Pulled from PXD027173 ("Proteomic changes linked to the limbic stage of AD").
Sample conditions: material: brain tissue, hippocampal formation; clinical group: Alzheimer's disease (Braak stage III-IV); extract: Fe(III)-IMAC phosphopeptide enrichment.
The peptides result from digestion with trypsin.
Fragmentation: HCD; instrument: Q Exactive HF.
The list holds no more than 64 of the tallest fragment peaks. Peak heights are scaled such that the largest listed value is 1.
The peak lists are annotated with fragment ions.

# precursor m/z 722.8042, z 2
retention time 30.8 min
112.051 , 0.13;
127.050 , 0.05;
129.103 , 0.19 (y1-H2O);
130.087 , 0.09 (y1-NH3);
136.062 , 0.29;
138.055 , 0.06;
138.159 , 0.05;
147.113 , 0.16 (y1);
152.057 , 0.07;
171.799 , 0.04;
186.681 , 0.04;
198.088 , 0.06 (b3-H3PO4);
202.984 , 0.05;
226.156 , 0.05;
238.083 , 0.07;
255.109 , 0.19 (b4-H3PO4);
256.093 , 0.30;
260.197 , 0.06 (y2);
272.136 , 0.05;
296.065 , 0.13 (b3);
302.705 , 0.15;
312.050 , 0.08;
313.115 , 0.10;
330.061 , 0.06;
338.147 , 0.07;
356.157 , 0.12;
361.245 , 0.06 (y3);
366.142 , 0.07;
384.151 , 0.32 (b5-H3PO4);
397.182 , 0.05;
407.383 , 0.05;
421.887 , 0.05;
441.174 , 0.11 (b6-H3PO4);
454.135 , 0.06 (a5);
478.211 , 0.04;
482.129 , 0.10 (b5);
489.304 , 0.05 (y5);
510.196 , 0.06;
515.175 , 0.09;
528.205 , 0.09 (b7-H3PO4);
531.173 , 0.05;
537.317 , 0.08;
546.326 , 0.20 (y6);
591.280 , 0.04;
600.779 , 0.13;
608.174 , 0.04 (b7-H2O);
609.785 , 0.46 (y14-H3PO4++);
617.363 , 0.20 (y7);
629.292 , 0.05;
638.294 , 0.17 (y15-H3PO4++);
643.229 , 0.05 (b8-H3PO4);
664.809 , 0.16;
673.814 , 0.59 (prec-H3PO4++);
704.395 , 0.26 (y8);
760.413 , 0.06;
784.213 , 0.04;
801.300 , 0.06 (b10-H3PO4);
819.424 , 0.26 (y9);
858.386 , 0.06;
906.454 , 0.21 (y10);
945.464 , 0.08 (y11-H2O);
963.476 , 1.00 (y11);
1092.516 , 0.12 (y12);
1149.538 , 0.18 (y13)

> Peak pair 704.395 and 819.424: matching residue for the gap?
Here the gap is 115.029, a match for aspartate (D) with its residue mass of 115.027.

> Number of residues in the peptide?
Length: 16 residues.

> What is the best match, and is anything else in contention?
AGS(+79.97)GEGSDSAGGATLK (confidence 0.99)

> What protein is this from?
3',5'-cyclic-AMP phosphodiesterase 4D (PDE4D, Q08499), residues 12 to 27.

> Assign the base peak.
Peak m/z 963.476 -> y11: the last 11 residues (GSDSAGGATLK), charge 1+.

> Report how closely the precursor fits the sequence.
Theory gives m/z 722.8012; the error is then +4.1 ppm.